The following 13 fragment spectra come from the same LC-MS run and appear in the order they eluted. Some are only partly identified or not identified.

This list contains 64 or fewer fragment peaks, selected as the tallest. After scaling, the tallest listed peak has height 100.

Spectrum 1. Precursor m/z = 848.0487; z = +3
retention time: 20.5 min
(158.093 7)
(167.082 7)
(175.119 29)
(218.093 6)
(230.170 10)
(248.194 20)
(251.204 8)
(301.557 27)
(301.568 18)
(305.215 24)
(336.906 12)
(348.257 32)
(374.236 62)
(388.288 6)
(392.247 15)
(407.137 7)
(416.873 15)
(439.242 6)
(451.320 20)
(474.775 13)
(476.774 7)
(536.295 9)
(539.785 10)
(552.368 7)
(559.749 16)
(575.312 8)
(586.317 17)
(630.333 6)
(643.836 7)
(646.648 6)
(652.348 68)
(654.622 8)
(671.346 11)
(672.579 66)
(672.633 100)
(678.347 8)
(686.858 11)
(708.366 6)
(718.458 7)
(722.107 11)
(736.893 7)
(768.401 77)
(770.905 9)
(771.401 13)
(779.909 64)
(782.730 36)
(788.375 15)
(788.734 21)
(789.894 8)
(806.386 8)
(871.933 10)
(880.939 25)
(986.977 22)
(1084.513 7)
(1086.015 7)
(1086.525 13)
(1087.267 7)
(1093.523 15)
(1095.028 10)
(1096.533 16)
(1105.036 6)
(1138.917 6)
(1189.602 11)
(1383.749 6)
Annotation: 158.093 -> y1-NH3; 175.119 -> y1; 305.215 -> tag ion; 439.242 -> GPQR internal; 536.295 -> PGPQR internal; 575.312 -> y10^2+; 586.317 -> b3-H3PO4; 643.836 -> y12-NH3^2+; 652.348 -> y12^2+; 671.346 -> y6; 686.858 -> y13-H3PO4^2+; 768.401 -> y7; 779.909 -> y15-H3PO4^2+; 788.375 -> b5-H3PO4; 880.939 -> y17-H3PO4^2+; 986.977 -> y19-H3PO4^2+; 1189.602 -> y11-NH3
Assignment: (+304.21)-S(+79.97)PDSDSVS(+79.97)PGPQRPPPSSQR
P(correct): 85%
Modifications: a TMTpro tag on the N-terminus, phosphorylation on S1 and phosphorylation on S8
Molecular formula: C93[13C]7H163N29[15N]2O42P2
Calculated mass: 2541.1223 Da
Organism: Mus musculus
Order not fixed by the main ion series: S1-S8, P9-G10, P11-R13, P15-Q19

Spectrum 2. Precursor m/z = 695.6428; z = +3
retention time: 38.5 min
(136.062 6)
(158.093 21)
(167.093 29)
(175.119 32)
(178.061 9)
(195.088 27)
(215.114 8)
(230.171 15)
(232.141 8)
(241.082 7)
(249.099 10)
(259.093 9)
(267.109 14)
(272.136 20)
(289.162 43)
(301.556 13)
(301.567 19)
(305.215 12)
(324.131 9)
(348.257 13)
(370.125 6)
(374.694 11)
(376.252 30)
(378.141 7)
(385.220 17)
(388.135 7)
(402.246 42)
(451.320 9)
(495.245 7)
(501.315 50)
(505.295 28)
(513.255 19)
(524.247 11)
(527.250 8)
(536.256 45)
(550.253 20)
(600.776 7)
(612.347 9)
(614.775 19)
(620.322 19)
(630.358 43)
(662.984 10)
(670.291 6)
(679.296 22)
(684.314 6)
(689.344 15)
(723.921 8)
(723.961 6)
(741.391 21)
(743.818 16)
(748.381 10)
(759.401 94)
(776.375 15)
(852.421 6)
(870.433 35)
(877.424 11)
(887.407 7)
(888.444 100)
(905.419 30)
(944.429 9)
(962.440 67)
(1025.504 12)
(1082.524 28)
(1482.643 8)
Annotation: 158.093 -> y1-NH3; 167.093 -> GH-CO internal; 175.119 -> y1; 195.088 -> GH internal; 215.114 -> y2-NH3; 232.141 -> y2; 241.082 -> EE-H2O internal; 249.099 -> HE-H2O internal; 259.093 -> EE internal; 267.109 -> HE internal; 272.136 -> y3-NH3; 289.162 -> y3; 305.215 -> tag ion; 324.131 -> EGH internal; 348.257 -> a1; 370.125 -> EEE-H2O internal; 376.252 -> b1; 385.220 -> y4-NH3; 388.135 -> EEE internal; 402.246 -> y4; 501.315 -> y5; 505.295 -> b2; 513.255 -> y9^2+; 550.253 -> b8-H3PO4^2+; 612.347 -> y6-H2O; 614.775 -> b9-H3PO4^2+; 620.322 -> b3; 630.358 -> y6; 662.984 -> precursor-H3PO4^3+; 679.296 -> b10-H3PO4^2+; 684.314 -> y13-H3PO4^2+; 689.344 -> b4-H3PO4; 741.391 -> y7-H2O; 743.818 -> b11-H3PO4^2+; 759.401 -> y7; 776.375 -> b5-H3PO4; 870.433 -> y8-H2O; 888.444 -> y8; 905.419 -> b6-H3PO4; 962.440 -> b7-H3PO4; 1025.504 -> y9; 1082.524 -> y10; 1482.643 -> y14-H3PO4
Assignment: (+304.21)-AEDS(+79.97)SEGHEEEVLGGR
P(correct): 70%
Competing matches: (+304.21)-AEDSS(+79.97)EGHEEEVLGGR [25%]
Organism: Mus musculus

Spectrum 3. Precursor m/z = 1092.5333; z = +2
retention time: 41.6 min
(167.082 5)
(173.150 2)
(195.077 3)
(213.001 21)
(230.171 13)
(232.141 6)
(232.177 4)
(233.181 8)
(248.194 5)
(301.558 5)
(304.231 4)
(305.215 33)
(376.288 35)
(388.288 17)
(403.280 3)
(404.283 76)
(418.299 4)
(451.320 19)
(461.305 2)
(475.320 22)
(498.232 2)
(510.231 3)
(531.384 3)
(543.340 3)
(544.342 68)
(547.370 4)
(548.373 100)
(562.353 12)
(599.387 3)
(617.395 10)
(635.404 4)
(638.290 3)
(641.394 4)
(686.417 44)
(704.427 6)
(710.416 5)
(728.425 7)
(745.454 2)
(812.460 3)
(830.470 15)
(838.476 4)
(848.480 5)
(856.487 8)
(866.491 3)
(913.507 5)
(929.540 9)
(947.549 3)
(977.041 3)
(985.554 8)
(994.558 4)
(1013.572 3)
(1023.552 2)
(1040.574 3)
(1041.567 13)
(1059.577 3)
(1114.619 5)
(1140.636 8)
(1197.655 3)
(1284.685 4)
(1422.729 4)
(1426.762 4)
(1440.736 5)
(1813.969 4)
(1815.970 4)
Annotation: 305.215 -> tag ion; 376.288 -> a1; 404.283 -> b1; 451.320 -> y1; 475.320 -> b2; 498.232 -> PSQGQ internal; 544.342 -> b3-H3PO4; 548.373 -> y2; 617.395 -> y3-H2O; 635.404 -> y3; 641.394 -> b4-H3PO4; 704.427 -> y4-H3PO4; 728.425 -> b5-H3PO4; 848.480 -> y6-H3PO4; 856.487 -> b6-H3PO4; 913.507 -> b7-H3PO4; 947.549 -> y7-H3PO4; 1041.567 -> b8-H3PO4; 1140.636 -> b9-H3PO4; 1197.655 -> b10-H3PO4; 1284.685 -> b11-H3PO4
Assignment: (+304.21)-VAS(+79.97)PSQGQVGSS(+79.97)SPK(+304.21)
P(correct): 25%
Competing matches: (+304.21)-VASPS(+79.97)QGQVGSS(+79.97)SPK(+304.21) [25%]; (+304.21)-VAS(+79.97)PSQGQVGSSS(+79.97)PK(+304.21) [25%]; (+304.21)-VASPS(+79.97)QGQVGSSS(+79.97)PK(+304.21) [20%]
Organism: Mus musculus

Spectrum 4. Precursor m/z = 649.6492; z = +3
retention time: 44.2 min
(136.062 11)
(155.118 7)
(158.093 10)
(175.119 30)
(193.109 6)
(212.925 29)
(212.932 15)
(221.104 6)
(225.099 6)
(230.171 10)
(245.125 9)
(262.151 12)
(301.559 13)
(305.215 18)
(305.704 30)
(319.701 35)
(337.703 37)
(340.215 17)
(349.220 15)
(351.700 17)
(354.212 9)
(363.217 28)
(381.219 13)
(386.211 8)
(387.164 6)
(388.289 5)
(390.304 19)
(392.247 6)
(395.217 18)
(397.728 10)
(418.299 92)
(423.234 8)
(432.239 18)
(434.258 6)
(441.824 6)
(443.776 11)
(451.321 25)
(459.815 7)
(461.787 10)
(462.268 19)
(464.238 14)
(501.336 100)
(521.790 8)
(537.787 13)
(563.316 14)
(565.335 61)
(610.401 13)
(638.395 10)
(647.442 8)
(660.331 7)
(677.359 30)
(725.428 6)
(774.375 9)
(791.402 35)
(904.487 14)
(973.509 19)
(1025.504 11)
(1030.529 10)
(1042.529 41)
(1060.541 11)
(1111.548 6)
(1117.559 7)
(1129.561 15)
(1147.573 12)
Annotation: 158.093 -> y1-NH3; 175.119 -> y1; 245.125 -> y2-NH3; 262.151 -> y2; 305.215 -> tag ion; 351.700 -> b3^2+; 386.211 -> b4-H2O^2+; 390.304 -> a1; 395.217 -> b4^2+; 418.299 -> b1; 462.268 -> y4; 501.336 -> b2-CH4SO; 563.316 -> y5; 565.335 -> b2; 638.395 -> b3-CH4SO; 660.331 -> y6-NH3; 677.359 -> y6; 725.428 -> b4-CH4SO; 774.375 -> y7-NH3; 791.402 -> y7; 904.487 -> y8; 973.509 -> y9-H3PO4; 1060.541 -> y10-H3PO4; 1147.573 -> y11-H3PO4
Assignment: (+304.21)-LM(+15.99)HSSS(+79.97)LNNTSISR
P(correct): 85%
Competing matches: (+304.21)-LM(+15.99)HSS(+79.97)SLNNTSISR [10%]
Modifications: a TMTpro tag on the N-terminus, oxidation on M2 and phosphorylation on S6
Molecular formula: C70[13C]7H133N22[15N]2O30PS
Calculated mass: 1945.9253 Da
Organism: Mus musculus
Order not fixed by the main ion series: S5-S6, S11-I12

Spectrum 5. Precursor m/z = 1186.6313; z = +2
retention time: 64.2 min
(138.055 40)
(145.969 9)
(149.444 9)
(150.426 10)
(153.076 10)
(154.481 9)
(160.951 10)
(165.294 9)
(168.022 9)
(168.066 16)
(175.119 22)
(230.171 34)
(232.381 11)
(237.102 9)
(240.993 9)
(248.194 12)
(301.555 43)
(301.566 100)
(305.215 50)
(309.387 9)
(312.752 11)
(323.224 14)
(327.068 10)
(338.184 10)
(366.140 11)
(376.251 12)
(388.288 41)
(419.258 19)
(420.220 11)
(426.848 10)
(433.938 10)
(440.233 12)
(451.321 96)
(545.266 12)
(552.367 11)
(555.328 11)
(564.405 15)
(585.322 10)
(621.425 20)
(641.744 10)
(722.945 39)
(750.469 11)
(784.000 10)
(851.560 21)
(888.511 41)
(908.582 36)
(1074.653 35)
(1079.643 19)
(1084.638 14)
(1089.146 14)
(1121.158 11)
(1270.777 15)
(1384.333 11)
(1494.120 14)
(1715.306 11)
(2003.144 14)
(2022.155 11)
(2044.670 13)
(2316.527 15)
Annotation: 305.215 -> tag ion; 419.258 -> b1; 451.321 -> y1; 564.405 -> y2; 621.425 -> y3; 750.469 -> y4; 851.560 -> b2; 908.582 -> b3; 1074.653 -> b5-H3PO4; 1270.777 -> b7-H3PO4
Assignment: (+304.21)-NK(+304.21)GPS(+79.97)PVSS(+79.97)EGIK(+304.21)
P(correct): 65%
Competing matches: (+304.21)-NK(+304.21)GPS(+79.97)PVS(+79.97)SEGIK(+304.21) [30%]; (+304.21)-NK(+304.21)GPSPVS(+79.97)S(+79.97)EGIK(+304.21) [5%]
Organism: Mus musculus

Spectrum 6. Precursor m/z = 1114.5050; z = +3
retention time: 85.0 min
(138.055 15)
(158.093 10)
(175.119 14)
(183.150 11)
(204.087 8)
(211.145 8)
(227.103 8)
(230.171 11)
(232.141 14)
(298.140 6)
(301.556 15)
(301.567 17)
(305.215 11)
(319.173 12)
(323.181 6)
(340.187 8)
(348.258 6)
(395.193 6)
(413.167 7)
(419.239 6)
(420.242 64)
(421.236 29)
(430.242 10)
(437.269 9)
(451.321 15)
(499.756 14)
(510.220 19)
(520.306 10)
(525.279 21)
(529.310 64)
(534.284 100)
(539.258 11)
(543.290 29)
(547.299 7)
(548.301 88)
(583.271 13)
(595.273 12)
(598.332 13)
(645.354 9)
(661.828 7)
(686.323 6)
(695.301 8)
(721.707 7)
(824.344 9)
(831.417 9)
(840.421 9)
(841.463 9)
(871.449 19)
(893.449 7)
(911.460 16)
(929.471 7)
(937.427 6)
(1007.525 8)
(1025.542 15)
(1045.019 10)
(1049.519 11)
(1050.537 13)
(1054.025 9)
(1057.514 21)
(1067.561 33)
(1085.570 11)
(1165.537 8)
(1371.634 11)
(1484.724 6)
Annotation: 158.093 -> y1-NH3; 175.119 -> y1; 183.150 -> LP-CO internal; 211.145 -> LP internal; 227.103 -> PE internal; 232.141 -> y2; 298.140 -> PEA internal; 305.215 -> tag ion; 319.173 -> y3; 340.187 -> ELP internal; 395.193 -> PPEA internal; 413.167 -> PEAD internal; 420.242 -> b1; 421.236 -> y8-H3PO4^2+; 510.220 -> PPEAD internal; 520.306 -> a2; 529.310 -> y5; 534.284 -> y10-H3PO4^2+; 548.301 -> b2; 583.271 -> y10^2+; 598.332 -> y6-H3PO4; 645.354 -> b3; 841.463 -> y8-H3PO4; 871.449 -> b5; 1057.514 -> b7; 1067.561 -> y10-H3PO4; 1165.537 -> y10; 1371.634 -> b10; 1484.724 -> b11
Assignment: (+304.21)-DQPPEADGQELPLEAS(+79.97)DPESRS(+79.97)PLSGR
P(correct): 95%
Modifications: a TMTpro tag on the N-terminus, phosphorylation on S16 and phosphorylation on S22
Molecular formula: C127[13C]7H216N36[15N]2O57P2
Calculated mass: 3340.4822 Da
Organism: Mus musculus
Order not fixed by the main ion series: P4-E5, A6-D7, G8-E10, P12-D17, P18-S22, P23-L24

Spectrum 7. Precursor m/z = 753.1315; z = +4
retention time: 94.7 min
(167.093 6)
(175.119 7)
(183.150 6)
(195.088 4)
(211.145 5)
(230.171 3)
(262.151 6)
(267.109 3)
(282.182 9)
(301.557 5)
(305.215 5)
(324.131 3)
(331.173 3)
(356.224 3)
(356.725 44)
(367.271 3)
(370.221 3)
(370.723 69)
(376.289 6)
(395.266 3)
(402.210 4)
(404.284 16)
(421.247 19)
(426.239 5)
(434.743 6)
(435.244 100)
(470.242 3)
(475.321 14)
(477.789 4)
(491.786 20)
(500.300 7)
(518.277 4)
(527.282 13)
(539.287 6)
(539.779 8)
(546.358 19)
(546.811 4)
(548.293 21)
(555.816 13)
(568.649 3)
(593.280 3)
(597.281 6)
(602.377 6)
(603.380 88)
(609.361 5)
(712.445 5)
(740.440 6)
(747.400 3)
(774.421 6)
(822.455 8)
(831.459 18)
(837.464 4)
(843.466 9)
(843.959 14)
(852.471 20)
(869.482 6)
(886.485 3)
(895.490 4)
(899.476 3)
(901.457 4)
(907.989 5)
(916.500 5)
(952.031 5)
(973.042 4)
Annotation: 167.093 -> GH-CO internal; 175.119 -> y1; 183.150 -> PL-CO internal; 195.088 -> GH internal; 211.145 -> PL internal; 262.151 -> y2; 267.109 -> HE internal; 282.182 -> PLA internal; 305.215 -> tag ion; 324.131 -> GHE internal; 331.173 -> y3-H3PO4; 370.723 -> b5^2+; 376.289 -> a1; 395.266 -> PLAI internal; 402.210 -> y4-H3PO4; 404.284 -> b1; 426.239 -> b6-H2O^2+; 435.244 -> b6^2+; 475.321 -> b2; 491.786 -> b7^2+; 546.358 -> b3; 546.811 -> b8-H2O^2+; 555.816 -> b8^2+; 597.281 -> y10-H3PO4^2+; 603.380 -> b4; 609.361 -> PLAIVD internal; 712.445 -> a5; 740.440 -> b5; 869.482 -> b6; 901.457 -> y16-H3PO4^2+
Assignment: (+304.21)-VAAGHELQPLAIVDQRPSS(+79.97)RAS(+79.97)SR
P(correct): 45%
Competing matches: (+304.21)-VAAGHELQPLAIVDQRPS(+79.97)SRAS(+79.97)SR [40%]; (+304.21)-VAAGHELQPLAIVDQRPSS(+79.97)RASS(+79.97)R [5%]
Organism: Mus musculus

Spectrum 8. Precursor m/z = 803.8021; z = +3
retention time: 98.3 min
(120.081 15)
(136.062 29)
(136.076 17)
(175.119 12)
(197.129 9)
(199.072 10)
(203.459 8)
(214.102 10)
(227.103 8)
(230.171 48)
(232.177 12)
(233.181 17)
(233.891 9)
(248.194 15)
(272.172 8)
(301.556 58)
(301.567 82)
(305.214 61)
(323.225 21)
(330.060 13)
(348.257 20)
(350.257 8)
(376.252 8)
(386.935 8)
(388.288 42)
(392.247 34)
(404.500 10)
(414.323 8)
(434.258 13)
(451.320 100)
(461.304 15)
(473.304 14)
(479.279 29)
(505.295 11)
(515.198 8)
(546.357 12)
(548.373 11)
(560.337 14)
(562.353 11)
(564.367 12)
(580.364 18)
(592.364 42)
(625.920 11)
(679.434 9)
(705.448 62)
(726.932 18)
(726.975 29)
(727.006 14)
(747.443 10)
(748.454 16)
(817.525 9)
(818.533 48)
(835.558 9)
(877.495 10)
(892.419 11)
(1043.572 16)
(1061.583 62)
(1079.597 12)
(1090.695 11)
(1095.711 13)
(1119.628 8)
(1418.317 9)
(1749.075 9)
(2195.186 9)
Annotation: 305.214 -> tag ion; 392.247 -> b1; 451.320 -> y1; 479.279 -> b2; 562.353 -> y2-H2O; 564.367 -> a3; 580.364 -> y2; 592.364 -> b3; 625.920 -> b6^2+; 679.434 -> y3; 705.448 -> b4; 747.443 -> y8-H3PO4^2+; 748.454 -> y4-H3PO4; 818.533 -> b5; 877.495 -> y5-H3PO4; 1061.583 -> y7-H3PO4
Assignment: (+304.21)-SSILIK(+304.21)PSES(+79.97)VEK(+304.21)
P(correct): 95%
Competing matches: (+304.21)-SSILIK(+304.21)PS(+79.97)ESVEK(+304.21) [5%]
Modifications: a TMTpro tag on the N-terminus, a TMTpro tag on K6, phosphorylation on S10 and a TMTpro tag on K13
Molecular formula: C86[13C]21H185N18[15N]6O34P
Calculated mass: 2408.3749 Da
Order not fixed by the main ion series: P7-S10

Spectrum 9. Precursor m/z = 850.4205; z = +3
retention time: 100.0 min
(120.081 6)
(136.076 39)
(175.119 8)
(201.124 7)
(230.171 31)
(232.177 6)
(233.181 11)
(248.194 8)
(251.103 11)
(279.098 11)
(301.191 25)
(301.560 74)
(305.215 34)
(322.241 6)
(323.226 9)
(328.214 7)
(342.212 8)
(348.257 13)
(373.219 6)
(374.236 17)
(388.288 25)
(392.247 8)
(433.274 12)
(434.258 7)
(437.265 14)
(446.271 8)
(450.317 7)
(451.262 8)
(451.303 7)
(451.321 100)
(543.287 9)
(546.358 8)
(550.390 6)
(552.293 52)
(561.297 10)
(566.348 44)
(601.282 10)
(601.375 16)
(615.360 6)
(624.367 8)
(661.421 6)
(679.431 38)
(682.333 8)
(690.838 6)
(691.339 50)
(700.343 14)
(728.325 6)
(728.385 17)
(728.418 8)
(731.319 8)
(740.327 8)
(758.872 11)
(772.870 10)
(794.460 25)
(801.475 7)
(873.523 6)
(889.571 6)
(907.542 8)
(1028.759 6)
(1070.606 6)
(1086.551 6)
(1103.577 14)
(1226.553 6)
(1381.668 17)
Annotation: 136.076 -> immonium Y; 251.103 -> DY-CO internal; 279.098 -> DY internal; 301.191 -> b3-H3PO4^2+; 305.215 -> tag ion; 373.219 -> b5-H3PO4^2+; 451.262 -> b7-H3PO4^2+; 451.321 -> y1; 552.293 -> b9-H3PO4^2+; 566.348 -> y2; 601.282 -> b9^2+; 601.375 -> b3-H3PO4; 661.421 -> y3-H2O; 679.431 -> y3; 691.339 -> b11-H3PO4^2+; 731.319 -> b11-H2O^2+; 740.327 -> b11^2+; 772.870 -> b12-H3PO4^2+; 794.460 -> y4; 907.542 -> y5; 1070.606 -> y6; 1103.577 -> b9-H3PO4; 1381.668 -> b11-H3PO4
Assignment: (+304.21)-RAS(+79.97)GSGVSDYDYLDLDK(+304.21)
P(correct): 90%
Competing matches: (+304.21)-RASGS(+79.97)GVSDYDYLDLDK(+304.21) [5%]
Modifications: a TMTpro tag on the N-terminus, phosphorylation on S3 and a TMTpro tag on K17
Molecular formula: C95[13C]14H172N23[15N]4O40P
Calculated mass: 2548.2344 Da
Organism: Mus musculus
Order not fixed by the main ion series: R1-D9, Y10-D11

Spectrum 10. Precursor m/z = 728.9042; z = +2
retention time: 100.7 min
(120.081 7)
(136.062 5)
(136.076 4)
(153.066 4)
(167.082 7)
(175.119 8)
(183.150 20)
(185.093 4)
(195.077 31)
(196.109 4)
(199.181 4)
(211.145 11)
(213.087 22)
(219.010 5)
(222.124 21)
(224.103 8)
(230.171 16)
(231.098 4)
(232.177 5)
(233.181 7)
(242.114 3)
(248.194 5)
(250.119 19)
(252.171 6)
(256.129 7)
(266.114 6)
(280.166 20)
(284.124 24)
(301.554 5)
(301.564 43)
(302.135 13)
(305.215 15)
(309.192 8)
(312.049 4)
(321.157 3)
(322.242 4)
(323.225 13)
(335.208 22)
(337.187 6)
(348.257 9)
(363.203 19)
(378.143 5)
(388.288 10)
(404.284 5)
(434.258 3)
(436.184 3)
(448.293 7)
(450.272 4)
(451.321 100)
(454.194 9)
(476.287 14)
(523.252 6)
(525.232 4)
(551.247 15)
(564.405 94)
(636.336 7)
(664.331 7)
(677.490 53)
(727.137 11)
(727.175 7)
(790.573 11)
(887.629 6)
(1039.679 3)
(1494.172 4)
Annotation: 213.087 -> b2-H2O; 231.098 -> b2; 284.124 -> b3-H2O; 302.135 -> b3; 305.215 -> tag ion; 378.143 -> S(+79.97)PI internal; 451.321 -> y1; 564.405 -> y2; 677.490 -> y3; 790.573 -> y4; 887.629 -> y5
Assignment: (+42.01)-TSATS(+79.97)PIILK(+304.21)
P(correct): 80%
Competing matches: (+42.01)-TSAT(+79.97)SPIILK(+304.21) [20%]
Organism: Mus musculus

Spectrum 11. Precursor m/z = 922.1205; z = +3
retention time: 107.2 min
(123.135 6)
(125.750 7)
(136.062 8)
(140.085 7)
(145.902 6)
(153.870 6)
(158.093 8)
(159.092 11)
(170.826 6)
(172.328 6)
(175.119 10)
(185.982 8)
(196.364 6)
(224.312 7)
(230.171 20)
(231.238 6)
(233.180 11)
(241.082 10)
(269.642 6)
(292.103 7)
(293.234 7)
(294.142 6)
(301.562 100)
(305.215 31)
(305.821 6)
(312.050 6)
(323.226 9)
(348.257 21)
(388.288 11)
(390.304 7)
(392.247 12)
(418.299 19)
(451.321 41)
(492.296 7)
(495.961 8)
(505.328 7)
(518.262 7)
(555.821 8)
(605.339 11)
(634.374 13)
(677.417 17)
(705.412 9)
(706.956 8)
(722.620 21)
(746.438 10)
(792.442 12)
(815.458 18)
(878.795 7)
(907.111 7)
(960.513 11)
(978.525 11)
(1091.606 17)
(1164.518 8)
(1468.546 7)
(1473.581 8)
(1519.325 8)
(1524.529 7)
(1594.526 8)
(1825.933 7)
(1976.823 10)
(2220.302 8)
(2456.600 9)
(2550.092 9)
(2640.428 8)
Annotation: 159.092 -> immonium W; 305.215 -> tag ion; 390.304 -> a1; 418.299 -> b1; 451.321 -> y1; 505.328 -> b2; 634.374 -> b3; 677.417 -> y3; 705.412 -> b4; 746.438 -> y4-H3PO4; 792.442 -> b5; 960.513 -> b6-H2O; 978.525 -> b6; 1091.606 -> b7; 1164.518 -> y7-NH3
Assignment: (+304.21)-ISEASWLPEEHYSSS(+79.97)PEK(+304.21)
P(correct): 70%
Competing matches: (+304.21)-ISEASWLPEEHYS(+79.97)SSPEK(+304.21) [10%]; (+304.21)-ISEASWLPEEHY(+79.97)SSSPEK(+304.21) [10%]; (+304.21)-ISEASWLPEEHYSS(+79.97)SPEK(+304.21) [5%]
Organism: Mus musculus

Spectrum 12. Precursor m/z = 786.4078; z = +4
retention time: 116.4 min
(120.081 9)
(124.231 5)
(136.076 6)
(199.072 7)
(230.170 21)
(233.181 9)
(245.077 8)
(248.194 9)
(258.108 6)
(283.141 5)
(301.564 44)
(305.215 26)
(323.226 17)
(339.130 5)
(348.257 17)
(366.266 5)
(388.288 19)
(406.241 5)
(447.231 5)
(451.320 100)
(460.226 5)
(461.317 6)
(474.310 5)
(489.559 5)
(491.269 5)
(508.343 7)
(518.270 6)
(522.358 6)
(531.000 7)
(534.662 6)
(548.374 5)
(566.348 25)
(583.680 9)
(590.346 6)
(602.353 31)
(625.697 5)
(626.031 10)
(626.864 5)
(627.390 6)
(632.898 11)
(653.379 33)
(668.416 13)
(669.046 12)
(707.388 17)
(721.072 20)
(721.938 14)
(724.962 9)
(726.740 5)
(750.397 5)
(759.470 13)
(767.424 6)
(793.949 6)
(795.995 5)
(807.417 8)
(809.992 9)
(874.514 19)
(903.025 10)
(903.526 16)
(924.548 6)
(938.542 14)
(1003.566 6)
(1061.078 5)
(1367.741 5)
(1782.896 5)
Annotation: 258.108 -> EGA internal; 305.215 -> tag ion; 451.320 -> y1; 461.317 -> b1; 566.348 -> y2; 632.898 -> b5^2+; 653.379 -> y3; 668.416 -> b6^2+; 724.962 -> b7^2+; 750.397 -> y4-NH3; 759.470 -> b8-H3PO4^2+; 767.424 -> y4; 807.417 -> y5-NH3; 809.992 -> b9-H3PO4^2+; 874.514 -> b10-H3PO4^2+; 903.025 -> b11-H3PO4^2+; 903.526 -> b11-H3PO4^2+ 13C; 938.542 -> b12-H3PO4^2+
Assignment: (+304.21)-RK(+304.21)LEEALS(+79.97)TEGAEDTGNSDK(+304.21)
P(correct): 95%
Modifications: a TMTpro tag on the N-terminus, a TMTpro tag on K2, phosphorylation on S8 and a TMTpro tag on K20
Molecular formula: C110[13C]21H220N29[15N]6O50P
Calculated mass: 3141.6013 Da
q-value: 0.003
Organism: Mus musculus
Order not fixed by the main ion series: K2-E5, S8-G16

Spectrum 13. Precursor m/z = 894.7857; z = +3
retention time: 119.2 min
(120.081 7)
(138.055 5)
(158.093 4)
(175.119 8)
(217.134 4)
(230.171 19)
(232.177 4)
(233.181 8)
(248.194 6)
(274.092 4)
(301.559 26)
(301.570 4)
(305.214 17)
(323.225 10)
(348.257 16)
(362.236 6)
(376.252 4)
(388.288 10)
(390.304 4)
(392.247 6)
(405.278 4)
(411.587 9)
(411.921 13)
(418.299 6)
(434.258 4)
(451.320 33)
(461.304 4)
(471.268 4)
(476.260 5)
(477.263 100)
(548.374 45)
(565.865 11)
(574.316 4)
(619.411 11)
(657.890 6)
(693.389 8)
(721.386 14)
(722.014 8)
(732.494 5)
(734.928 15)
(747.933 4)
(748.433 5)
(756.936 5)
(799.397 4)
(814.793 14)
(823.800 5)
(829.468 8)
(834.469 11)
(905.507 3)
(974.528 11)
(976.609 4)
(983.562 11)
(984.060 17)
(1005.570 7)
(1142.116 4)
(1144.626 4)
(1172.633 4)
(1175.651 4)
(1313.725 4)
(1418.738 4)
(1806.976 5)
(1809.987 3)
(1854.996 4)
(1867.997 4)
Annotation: 120.081 -> immonium F; 305.214 -> tag ion; 362.236 -> b1; 451.320 -> y1; 477.263 -> b2; 548.374 -> y2; 565.865 -> y7^2+; 574.316 -> b3; 619.411 -> y3; 657.890 -> y9-H3PO4^2+; 693.389 -> a4; 721.386 -> b4; 732.494 -> y4; 756.936 -> y11-H3PO4^2+; 834.469 -> b5; 905.507 -> b6; 974.528 -> b7-H3PO4; 1172.633 -> b9-H3PO4
Assignment: (+304.21)-GDPFLAS(+79.97)PTS(+79.97)DREIIAPK(+304.21)
P(correct): 95%
Modifications: a TMTpro tag on the N-terminus, phosphorylation on S7, phosphorylation on S10 and a TMTpro tag on K18
Molecular formula: C101[13C]14H188N24[15N]4O40P2
Calculated mass: 2681.3364 Da
Organism: Mus musculus
Order not fixed by the main ion series: S7-D11, R12-I14

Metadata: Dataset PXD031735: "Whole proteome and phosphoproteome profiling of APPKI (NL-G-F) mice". Derived from Mus musculus. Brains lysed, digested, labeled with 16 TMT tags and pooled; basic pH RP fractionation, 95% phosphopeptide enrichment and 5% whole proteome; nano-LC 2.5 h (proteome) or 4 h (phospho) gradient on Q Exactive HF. Sample details: material: brain. Enzyme: trypsin. For these measurements the instrument was Q Exactive HF and fragmentation was done by HCD.